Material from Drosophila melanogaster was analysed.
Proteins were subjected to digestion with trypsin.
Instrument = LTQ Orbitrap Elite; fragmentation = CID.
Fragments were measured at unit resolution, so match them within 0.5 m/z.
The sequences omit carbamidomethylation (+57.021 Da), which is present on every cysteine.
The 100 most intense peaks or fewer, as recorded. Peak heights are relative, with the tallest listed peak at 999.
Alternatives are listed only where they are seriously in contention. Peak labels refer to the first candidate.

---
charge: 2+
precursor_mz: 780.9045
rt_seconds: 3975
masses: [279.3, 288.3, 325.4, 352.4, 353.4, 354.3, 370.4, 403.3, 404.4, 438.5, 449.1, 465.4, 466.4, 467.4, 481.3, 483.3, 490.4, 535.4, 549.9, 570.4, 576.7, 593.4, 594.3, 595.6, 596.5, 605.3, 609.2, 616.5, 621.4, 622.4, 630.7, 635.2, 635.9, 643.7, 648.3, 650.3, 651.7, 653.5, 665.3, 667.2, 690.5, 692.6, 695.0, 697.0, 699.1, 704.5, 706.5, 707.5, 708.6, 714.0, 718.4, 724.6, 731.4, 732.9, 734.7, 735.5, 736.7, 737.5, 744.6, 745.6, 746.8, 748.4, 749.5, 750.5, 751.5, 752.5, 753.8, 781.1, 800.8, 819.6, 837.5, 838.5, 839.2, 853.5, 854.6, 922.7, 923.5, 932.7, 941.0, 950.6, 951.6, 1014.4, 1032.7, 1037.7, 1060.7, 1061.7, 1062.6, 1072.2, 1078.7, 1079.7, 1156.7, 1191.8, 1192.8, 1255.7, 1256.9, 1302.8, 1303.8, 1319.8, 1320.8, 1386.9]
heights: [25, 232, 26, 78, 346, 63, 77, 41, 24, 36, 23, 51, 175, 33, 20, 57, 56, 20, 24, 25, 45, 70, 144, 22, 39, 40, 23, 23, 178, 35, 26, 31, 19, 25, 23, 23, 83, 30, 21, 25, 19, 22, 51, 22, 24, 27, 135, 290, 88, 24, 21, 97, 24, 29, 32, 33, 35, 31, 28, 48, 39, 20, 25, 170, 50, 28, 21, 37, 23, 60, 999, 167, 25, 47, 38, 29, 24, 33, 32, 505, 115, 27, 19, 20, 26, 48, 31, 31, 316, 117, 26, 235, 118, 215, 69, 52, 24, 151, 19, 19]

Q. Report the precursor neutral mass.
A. Multiplying (m/z − 1.00728) by 2 gives a neutral mass of 1559.794 Da.

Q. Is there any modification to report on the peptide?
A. Nope.

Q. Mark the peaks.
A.
| m/z | ion |
|---|---|
| 288.3 | y2 |
| 403.3 | y3 |
| 490.4 | y4 |
| 621.4 | y5 |
| 750.5 | y6 |
| 837.5 | y7 |
| 950.6 | y8 |
| 1078.7 | y9 |
| 1191.8 | y10 |
| 1319.8 | y11 |
| 370.4 | b3 |
| 483.3 | b4 |
| 724.6 | b6 |
| 1386.9 | b12 |
| 1060.7 | y9-H2O |
| 1302.8 | y11-NH3 |
| 352.4 | b3-H2O |
| 353.4 | b3-NH3 |
| 465.4 | b4-H2O |
| 466.4 | b4-NH3 |
| 593.4 | b5-H2O |
| 706.5 | b6-H2O |
| 707.5 | b6-NH3 |
| 1255.7 | b11-H2O |
| 354.3 | b3-NH3 M+1 |
| 467.4 | b4-NH3 M+1 |
| 622.4 | y5 M+1 |
| 708.6 | b6-NH3 M+1 |
| 751.5 | y6 M+1 |
| 838.5 | y7 M+1 |
| 951.6 | y8 M+1 |
| 1079.7 | y9 M+1 |
| 1192.8 | y10 M+1 |
| 1256.9 | b11-H2O M+1 |
| 1303.8 | y11-NH3 M+1 |
| 1320.8 | y11 M+1 |

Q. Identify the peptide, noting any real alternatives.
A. QLQLQISEMSDLR
Confidence: very high
Runners-up: none

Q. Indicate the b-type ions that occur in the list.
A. b3, b4, b6 and b12.